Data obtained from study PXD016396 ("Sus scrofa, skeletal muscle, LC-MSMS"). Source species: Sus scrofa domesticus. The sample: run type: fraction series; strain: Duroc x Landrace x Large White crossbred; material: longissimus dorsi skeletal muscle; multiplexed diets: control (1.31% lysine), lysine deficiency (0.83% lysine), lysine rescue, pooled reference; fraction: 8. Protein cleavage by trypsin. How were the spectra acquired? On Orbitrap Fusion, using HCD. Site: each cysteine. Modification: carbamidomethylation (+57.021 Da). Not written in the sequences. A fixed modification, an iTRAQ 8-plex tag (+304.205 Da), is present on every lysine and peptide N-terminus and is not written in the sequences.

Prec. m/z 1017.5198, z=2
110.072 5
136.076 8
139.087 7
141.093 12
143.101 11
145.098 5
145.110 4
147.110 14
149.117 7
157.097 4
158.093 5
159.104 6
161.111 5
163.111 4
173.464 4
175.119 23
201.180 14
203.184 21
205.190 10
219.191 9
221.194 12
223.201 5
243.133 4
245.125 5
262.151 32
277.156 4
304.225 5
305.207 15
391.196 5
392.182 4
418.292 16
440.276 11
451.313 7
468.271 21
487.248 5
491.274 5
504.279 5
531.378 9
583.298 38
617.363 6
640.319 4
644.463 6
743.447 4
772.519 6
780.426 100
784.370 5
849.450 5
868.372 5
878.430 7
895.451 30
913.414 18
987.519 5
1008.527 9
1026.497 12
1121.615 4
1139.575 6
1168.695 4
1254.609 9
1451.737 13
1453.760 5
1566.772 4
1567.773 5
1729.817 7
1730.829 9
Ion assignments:
- 136.076: imm Y
- 158.093: y1-NH3
- 175.119: y1
- 243.133: internal-EI
- 245.125: y2-NH3
- 262.151: y2
- 391.196: y3
- 392.182: internal-IN[Deamidated]Y
- 440.276: a1
- 468.271: b1
- 487.248: y4-NH3
- 504.279: y4
- 583.298: b2
- 617.363: y5
- 640.319: b3
- 780.426: y6
- 784.370: b5
- 878.430: y7-NH3
- 895.451: y7
- 913.414: b6
- 1008.527: y8
- 1026.497: b7
- 1121.615: y9
- 1139.575: b8
- 1254.609: b9
- 1451.737: y13
- 1566.772: y14
- 1567.773: y14 iso1
Candidate: YDGGSEIIN[Deamidated]YILESR
Match confidence: near certain, 99%
Molecular formula: C83[13C]7H140N21[15N]O31; Theoretical neutral mass: 2033.0260 Da; Intensity explained: 59%; Backbone bonds with an ion: 13 of 14; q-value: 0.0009; Precursor neutral mass: 2033.025 Da